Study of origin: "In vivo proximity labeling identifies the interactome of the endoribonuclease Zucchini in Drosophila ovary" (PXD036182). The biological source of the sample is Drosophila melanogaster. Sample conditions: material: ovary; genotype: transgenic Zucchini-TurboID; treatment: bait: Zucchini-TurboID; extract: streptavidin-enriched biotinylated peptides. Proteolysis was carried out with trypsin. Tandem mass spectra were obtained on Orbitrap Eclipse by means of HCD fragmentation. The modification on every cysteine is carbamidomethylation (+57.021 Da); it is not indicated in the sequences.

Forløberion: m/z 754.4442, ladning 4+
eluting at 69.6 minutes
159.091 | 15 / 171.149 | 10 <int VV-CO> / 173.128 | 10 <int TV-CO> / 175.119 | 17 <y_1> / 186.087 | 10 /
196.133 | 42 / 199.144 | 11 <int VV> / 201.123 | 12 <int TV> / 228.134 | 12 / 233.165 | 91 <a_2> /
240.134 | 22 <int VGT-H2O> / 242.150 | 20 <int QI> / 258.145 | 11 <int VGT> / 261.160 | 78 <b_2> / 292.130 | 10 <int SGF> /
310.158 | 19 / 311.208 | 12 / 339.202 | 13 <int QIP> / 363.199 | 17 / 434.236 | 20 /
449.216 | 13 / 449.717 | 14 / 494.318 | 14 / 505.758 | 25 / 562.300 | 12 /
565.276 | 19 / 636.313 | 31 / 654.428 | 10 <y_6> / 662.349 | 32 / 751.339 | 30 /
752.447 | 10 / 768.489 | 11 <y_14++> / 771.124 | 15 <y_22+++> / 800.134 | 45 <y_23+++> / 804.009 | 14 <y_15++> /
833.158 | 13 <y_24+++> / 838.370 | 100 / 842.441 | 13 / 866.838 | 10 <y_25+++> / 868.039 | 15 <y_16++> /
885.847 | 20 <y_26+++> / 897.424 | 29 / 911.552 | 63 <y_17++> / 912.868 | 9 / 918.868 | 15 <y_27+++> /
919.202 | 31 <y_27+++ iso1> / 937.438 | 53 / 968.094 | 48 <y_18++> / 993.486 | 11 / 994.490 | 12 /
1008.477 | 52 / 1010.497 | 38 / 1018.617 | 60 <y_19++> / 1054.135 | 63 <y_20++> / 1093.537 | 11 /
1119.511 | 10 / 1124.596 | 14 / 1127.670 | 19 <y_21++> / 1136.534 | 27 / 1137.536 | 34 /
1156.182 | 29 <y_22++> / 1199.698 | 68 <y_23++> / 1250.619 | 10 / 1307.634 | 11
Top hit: FLVGTVSGFATLSQASKLVGRQIPIAVVR
Reliability: 99%
Modified residues: none | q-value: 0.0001 | Protein match: Luciferin 4-monooxygenase (pdgy, Q9VXZ8) | Organism: Drosophila melanogaster | Order taken from the database: F1-L2, S16-I23, P24-V28